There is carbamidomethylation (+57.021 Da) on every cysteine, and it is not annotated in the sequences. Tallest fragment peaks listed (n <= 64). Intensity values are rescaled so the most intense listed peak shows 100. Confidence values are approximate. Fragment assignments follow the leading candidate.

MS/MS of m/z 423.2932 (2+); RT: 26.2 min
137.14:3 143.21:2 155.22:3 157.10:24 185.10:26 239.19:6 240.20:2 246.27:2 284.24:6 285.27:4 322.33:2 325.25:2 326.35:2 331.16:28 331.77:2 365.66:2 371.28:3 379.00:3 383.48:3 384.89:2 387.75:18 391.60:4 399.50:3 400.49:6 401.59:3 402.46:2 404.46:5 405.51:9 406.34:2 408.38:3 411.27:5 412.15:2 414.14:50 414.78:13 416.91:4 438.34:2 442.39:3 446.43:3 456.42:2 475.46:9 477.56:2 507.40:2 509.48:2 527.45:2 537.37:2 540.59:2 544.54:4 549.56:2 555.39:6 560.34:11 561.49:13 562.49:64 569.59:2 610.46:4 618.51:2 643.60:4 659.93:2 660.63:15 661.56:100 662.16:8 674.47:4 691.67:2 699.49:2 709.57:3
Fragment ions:
155.22 → y1
157.10 → a2
185.10 → b2
284.24 → b3
371.28 → b4
387.75 → y7(2+)
404.46 → y3
414.14 → precursor-H2O(2+)
442.39 → b5
475.46 → y4
544.54 → y5-H2O
555.39 → b6
562.49 → y5
643.60 → y6-H2O
661.56 → y6
674.47 → b7-NH3
Putative peptide: ALVSALK(+8)K(+8)
Confidence: firm, 99%
Modifications: a heavy SILAC label on K7 and a heavy SILAC label on K8
Theoretical neutral mass: 844.5717 Da
Precursor mass error: +0.2 ppm
Backbone bonds with an ion: 7 of 7
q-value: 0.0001
From protein: Dihydrolipoyllysine-residue acetyltransferase component of pyruvate dehydrogenase complex (pdhC, Q59821)
Measured neutral mass: 844.572 Da
Order not shown by the fragments: none

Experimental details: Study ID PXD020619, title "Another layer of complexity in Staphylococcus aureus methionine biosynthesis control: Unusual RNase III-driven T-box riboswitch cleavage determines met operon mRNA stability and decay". Species of origin: Staphylococcus aureus subsp. aureus str. Newman. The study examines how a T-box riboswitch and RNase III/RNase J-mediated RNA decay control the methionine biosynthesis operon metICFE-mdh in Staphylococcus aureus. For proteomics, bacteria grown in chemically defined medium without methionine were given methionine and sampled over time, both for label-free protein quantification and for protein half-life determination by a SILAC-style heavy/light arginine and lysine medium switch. Digestion was done with trypsin. Fragmentation type: CID. Fragment tolerance: 0.5 m/z.